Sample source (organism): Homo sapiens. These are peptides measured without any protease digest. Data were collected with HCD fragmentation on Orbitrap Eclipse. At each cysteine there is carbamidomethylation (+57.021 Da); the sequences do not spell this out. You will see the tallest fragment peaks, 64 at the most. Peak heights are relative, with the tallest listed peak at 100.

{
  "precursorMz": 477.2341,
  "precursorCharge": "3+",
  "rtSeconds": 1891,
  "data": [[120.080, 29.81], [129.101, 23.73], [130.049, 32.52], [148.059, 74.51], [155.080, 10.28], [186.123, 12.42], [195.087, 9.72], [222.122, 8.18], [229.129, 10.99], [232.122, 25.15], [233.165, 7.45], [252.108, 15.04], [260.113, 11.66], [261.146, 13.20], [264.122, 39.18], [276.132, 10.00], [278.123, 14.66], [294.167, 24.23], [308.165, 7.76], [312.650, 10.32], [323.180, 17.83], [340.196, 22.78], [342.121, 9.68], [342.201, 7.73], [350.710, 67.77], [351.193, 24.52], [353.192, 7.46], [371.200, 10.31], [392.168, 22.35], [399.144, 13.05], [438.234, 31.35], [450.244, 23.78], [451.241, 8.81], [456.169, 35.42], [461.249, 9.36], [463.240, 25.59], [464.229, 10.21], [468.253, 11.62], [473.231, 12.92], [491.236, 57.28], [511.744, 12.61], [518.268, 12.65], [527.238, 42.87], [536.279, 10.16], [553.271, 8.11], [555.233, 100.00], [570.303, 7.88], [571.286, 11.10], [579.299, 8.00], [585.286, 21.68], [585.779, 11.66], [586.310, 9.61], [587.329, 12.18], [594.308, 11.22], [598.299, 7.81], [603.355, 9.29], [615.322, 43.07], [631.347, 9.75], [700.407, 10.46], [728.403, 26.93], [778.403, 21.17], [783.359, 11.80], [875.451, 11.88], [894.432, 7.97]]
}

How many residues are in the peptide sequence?
Its length is 14 residues.

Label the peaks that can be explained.
148.059 = y1, 261.146 = y2, 536.279 = y4, 778.403 = y7, 875.451 = y8, 438.234 = y8 2+, 342.121 = b3, 399.144 = b4, 456.169 = b5, 555.233 = b6, 278.123 = b6 2+, 894.432 = b10, 511.744 = b11 2+, 585.286 = b12 2+, 130.049 = y1-H2O, 518.268 = y4-H2O, 392.168 = b5-CH4SO, 491.236 = b6-CH4SO, 527.238 = a6, 252.108 = internal HGG, 340.196 = internal PGGK, 371.200 = internal GGKQ, 461.249 = internal GKQF, 468.253 = internal PGGKQ, 615.322 = internal PGGKQF, 120.080 = F immonium

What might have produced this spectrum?
GM[Oxidation]HGGVPGGKQFIE (98%)

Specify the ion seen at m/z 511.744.
m/z 511.744 is labelled b11 2+, which refers to the first 11 residues (GMHGGVPGGKQ), charge 2+.

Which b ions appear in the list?
b3, b4, b5, b6, b10, b11 and b12.